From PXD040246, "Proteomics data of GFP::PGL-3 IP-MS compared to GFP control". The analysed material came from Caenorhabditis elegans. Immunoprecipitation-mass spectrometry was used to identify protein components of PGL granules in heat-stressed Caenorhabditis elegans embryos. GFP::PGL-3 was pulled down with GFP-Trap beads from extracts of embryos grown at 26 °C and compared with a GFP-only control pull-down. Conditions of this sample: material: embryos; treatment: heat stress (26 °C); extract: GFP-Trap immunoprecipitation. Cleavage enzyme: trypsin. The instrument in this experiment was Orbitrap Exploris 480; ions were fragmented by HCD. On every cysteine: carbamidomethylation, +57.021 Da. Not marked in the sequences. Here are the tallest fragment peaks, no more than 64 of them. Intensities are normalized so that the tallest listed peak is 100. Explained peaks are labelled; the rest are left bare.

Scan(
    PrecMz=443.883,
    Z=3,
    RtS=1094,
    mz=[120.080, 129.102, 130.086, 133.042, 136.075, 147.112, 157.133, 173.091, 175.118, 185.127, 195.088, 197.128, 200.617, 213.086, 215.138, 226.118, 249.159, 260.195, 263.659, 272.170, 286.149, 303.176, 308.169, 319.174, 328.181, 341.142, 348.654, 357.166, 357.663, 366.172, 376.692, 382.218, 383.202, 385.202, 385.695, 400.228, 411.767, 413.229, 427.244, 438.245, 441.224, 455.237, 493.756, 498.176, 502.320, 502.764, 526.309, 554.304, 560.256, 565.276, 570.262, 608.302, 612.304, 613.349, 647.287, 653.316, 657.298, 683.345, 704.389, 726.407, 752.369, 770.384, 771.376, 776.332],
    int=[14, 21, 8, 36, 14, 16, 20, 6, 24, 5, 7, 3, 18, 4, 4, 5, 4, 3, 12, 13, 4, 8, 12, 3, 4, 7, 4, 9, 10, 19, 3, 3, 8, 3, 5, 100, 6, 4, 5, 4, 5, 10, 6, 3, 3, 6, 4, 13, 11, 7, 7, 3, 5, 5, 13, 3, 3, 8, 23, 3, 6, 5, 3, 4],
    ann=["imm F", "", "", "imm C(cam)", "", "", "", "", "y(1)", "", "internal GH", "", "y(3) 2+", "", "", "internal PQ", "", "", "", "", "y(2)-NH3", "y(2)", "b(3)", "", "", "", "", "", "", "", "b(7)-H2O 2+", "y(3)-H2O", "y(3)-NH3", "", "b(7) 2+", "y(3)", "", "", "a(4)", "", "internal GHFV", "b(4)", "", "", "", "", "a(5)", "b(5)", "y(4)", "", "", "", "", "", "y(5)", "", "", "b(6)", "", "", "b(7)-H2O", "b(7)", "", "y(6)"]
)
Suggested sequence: IGHFVESCPQR - 0.99
Modified residues: only the fixed ones; Elemental formula: C57H88N18O17S; Cleavages seen: 8 of 10; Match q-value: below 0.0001; Source protein: 4Fe-4S ferredoxin-type domain-containing protein (cid-1, Q09409)